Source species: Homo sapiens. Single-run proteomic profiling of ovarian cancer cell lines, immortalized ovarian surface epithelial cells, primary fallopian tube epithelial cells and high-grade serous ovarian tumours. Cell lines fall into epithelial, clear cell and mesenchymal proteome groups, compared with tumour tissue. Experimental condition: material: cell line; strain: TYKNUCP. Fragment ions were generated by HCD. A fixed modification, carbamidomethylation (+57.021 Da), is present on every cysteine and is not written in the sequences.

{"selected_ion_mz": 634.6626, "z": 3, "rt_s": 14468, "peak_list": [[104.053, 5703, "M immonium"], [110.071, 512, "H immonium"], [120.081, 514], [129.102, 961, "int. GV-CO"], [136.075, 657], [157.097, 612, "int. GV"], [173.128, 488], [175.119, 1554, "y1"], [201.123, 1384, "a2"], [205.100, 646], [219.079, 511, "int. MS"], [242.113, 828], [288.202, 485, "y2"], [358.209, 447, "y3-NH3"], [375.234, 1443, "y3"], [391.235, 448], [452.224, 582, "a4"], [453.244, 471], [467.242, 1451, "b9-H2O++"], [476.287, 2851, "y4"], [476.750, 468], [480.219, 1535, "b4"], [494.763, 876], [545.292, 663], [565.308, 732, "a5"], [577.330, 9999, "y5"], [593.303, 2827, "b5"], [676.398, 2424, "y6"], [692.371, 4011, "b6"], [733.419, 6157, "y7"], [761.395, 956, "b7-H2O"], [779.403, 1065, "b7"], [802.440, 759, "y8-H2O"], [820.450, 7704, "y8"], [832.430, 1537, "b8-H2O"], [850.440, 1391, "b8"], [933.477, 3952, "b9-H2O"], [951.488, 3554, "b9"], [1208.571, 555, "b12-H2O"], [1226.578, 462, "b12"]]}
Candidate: DLNHLVSATMSGVTTSLR, probability 99%
Molecular formula: C79H136N24O28S; Theoretical neutral mass: 1900.9677 Da; Precursor mass error: -0.9 ppm; Backbone bonds with an ion: 14 of 17; Precursor neutral mass: 1900.966 Da